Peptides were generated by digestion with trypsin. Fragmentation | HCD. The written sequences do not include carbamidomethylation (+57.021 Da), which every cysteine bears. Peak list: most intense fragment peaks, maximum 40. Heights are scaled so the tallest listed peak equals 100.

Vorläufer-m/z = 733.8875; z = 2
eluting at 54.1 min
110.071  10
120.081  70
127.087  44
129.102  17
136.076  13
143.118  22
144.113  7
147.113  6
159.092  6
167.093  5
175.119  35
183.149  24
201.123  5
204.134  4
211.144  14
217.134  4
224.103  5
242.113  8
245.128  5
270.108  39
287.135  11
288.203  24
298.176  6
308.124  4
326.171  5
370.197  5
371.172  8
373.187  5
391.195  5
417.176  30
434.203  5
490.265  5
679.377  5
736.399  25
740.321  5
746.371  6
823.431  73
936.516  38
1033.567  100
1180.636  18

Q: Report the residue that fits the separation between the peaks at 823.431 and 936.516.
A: The difference is 113.085, which corresponds to leucine or isoleucine (L/I), residue mass 113.084.

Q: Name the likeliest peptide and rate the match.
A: [Carbamyl]-KDFPLSGYVELR
Probability: 0.99

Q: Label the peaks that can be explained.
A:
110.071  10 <none>
120.081  70 <immonium F>
127.087  44 <none>
129.102  17 <none>
136.076  13 <immonium Y>
143.118  22 <none>
144.113  7 <a1>
147.113  6 <none>
159.092  6 <none>
167.093  5 <none>
175.119  35 <y1>
183.149  24 <internal-PL-CO>
201.123  5 <internal-LS>
204.134  4 <none>
211.144  14 <internal-PL>
217.134  4 <internal-FP-CO>
224.103  5 <none>
242.113  8 <none>
245.128  5 <internal-FP>
270.108  39 <b2-NH3>
287.135  11 <b2>
288.203  24 <y2>
298.176  6 <internal-PLS>
308.124  4 <internal-SGY>
326.171  5 <none>
370.197  5 <none>
371.172  8 <none>
373.187  5 <none>
391.195  5 <none>
417.176  30 <b3-NH3>
434.203  5 <b3>
490.265  5 <none>
679.377  5 <y5>
736.399  25 <y6>
740.321  5 <none>
746.371  6 <none>
823.431  73 <y7>
936.516  38 <y8>
1033.567  100 <y9>
1180.636  18 <y10>

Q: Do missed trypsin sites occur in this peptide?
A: Missed after K1; count 1.

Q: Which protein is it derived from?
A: NADH dehydrogenase [ubiquinone] iron-sulfur protein 3, mitochondrial (NDUFS3, O75489), residues 200 to 211.

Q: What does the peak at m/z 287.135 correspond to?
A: m/z 287.135: b2, the first 2 residues (KD), charge 1+.

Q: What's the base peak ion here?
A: It is y9 at m/z 1033.567: the last 9 residues (PLSGYVELR), charge 1+.